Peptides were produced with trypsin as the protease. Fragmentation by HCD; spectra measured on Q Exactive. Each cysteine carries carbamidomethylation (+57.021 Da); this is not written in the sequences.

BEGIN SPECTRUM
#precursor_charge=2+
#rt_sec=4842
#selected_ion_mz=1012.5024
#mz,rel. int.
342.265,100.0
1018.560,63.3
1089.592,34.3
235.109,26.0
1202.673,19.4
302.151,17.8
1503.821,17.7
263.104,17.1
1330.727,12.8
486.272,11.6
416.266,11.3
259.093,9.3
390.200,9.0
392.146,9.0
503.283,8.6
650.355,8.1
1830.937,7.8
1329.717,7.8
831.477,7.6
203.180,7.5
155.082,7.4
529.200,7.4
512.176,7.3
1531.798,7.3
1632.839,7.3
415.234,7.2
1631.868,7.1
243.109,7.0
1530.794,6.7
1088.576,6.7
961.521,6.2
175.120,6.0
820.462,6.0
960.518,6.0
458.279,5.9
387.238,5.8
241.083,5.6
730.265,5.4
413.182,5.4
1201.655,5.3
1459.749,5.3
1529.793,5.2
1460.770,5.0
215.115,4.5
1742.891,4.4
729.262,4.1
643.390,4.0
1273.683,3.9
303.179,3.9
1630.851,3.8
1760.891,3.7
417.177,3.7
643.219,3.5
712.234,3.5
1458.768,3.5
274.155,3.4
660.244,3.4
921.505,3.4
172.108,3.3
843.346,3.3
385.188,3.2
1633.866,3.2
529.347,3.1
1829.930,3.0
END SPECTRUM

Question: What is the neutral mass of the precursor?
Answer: 2022.990 Da = 2 × (m/z − 1.00728).

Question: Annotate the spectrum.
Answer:
  235.109 a2
  263.104 b2
  302.151 internal PGF
  390.200 y4
  392.146 b3
  415.234 internal PGFL
  486.272 internal PGFLA
  503.283 y5
  650.355 y6
  820.462 y8
  921.505 y9
  1018.560 y10
  1089.592 y11
  1202.673 y12
  1503.821 y15

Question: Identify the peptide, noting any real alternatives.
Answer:
1. DFEEPGFLAPTGLFLGGEK | almost certain

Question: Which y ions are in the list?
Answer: y4, y5, y6, y8, y9, y10, y11, y12 and y15.

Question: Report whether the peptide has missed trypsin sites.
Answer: No.

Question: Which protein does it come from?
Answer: Profilin-1 (PRF1, Q42449, Arabidopsis thaliana), residues 53 to 71 (other genes whose proteins hold it: 2).

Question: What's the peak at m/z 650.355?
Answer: At m/z 650.355: y6, corresponding to the last 6 residues (FLGGEK), charge 1+.